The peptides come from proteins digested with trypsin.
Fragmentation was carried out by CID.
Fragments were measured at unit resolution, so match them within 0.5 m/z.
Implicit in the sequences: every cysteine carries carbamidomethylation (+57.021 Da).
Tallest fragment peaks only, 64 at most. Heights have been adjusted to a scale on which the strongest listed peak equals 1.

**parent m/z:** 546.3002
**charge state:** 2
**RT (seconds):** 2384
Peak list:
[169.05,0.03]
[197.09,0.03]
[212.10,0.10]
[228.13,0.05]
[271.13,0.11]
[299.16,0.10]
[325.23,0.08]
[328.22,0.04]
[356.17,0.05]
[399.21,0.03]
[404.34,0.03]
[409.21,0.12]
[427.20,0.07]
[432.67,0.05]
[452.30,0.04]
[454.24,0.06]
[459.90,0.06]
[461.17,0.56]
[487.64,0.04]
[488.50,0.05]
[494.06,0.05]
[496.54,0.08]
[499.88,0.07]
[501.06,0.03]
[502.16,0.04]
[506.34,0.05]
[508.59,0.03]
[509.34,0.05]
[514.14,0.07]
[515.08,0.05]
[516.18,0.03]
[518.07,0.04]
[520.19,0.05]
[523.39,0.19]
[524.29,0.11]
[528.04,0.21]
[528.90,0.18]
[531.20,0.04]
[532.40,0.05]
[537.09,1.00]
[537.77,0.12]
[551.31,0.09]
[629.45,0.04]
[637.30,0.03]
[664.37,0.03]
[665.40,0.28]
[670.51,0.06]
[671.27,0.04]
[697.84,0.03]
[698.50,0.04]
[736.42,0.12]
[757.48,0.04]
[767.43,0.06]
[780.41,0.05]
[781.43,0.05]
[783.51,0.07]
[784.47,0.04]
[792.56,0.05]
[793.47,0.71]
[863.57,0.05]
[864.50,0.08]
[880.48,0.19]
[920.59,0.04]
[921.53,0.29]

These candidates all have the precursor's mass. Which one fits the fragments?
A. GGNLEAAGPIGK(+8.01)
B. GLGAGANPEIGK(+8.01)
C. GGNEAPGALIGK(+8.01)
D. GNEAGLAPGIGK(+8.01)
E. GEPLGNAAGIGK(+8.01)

B (GLGAGANPEIGK(+8.01)). Matched b and y ions stand at 8 for A, 18 for B, 8 for C, 7 for D and 8 for E.

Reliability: confident
What each peak is: 537.09 (parent-18^2+); 793.47 (y8); 461.17 (y10^2+); 921.53 (y10); 665.40 (y6); 880.48 (b10); 523.39 (b7-18); 409.21 (b6-18); 736.42 (y7); 271.13 (a4); 299.16 (b4); 212.10 (y2); 551.31 (y5); 325.23 (y3); 864.50 (y9); 427.20 (b6); 454.24 (y4); 767.43 (b9); 228.13 (b3); 356.17 (b5); 328.22 (a5); 399.21 (a6)